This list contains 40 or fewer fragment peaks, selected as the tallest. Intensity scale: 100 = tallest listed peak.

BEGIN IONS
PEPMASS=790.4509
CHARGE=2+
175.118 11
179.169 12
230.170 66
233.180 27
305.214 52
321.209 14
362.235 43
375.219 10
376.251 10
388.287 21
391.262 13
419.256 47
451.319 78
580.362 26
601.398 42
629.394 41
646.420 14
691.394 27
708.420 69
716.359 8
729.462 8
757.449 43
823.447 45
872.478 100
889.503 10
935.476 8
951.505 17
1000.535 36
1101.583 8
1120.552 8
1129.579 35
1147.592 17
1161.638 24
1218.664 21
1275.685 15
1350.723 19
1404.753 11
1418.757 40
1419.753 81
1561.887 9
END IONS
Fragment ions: {"451.319": "y1", "580.362": "y2", "708.420": "y3", "823.447": "y4", "951.505": "y5", "1161.638": "y7", "1218.664": "y8", "362.235": "b1", "419.256": "b2", "629.394": "b4", "757.449": "b5", "872.478": "b6", "1000.535": "b7", "1129.579": "b8", "691.394": "y3-NH3", "391.262": "a2", "601.398": "a4", "1101.583": "a8", "305.214": "cleaved tag"}
Putative IDs:
- [+304.2071]-GGPLQDQEK[+304.2071], firm, 99%
Modified residues: a TMTpro tag on the N-terminus and a TMTpro tag on K9
Calculated mass: 1578.8863 Da
Mass error: +0.6 ppm
Bond coverage: 7 of 8
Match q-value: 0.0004
Source protein: Rho guanine nucleotide exchange factor 28 (Arhgef28, P97433)
Residues the ladder does not order: P3-L4

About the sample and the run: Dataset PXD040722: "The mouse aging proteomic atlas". Species: Mus musculus. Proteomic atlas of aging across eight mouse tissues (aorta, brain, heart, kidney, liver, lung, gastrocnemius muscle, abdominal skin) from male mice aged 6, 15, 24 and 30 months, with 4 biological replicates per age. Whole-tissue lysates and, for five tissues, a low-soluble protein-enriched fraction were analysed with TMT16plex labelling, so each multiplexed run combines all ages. Conditions of this sample: strain: C57BL/6J; genotype: wild type; mixed in run: ages 6, 15, 24 and 30 months. Proteolytic enzyme: trypsin. Instrument: Orbitrap Fusion Lumos.